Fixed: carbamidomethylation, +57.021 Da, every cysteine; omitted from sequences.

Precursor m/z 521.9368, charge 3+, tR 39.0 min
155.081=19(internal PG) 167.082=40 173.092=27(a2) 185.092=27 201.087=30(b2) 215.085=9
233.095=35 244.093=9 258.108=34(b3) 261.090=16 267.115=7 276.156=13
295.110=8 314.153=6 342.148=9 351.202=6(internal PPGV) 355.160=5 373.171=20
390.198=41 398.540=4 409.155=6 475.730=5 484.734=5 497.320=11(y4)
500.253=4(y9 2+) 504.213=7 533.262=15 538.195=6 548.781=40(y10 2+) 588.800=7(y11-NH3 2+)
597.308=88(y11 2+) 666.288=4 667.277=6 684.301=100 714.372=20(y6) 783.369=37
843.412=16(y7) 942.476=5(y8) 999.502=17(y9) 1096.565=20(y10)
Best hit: AEGLPPGVEGCPRPK [secure]
Modifications: only the fixed ones
Chemical formula: C67H110N20O21S
Monoisotopic mass: 1562.7875 Da
Intensity explained: 44%
Backbone bonds with an ion: 9 of 14
Taxon: Salmo salar
Stretches of unproven order: A1-E2, G10-C11, P12-K15

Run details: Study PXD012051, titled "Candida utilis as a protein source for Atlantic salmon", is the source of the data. The sample was taken from Salmo salar. The protein sample was treated with trypsin for digestion. Measurements were performed with Q Exactive as the instrument.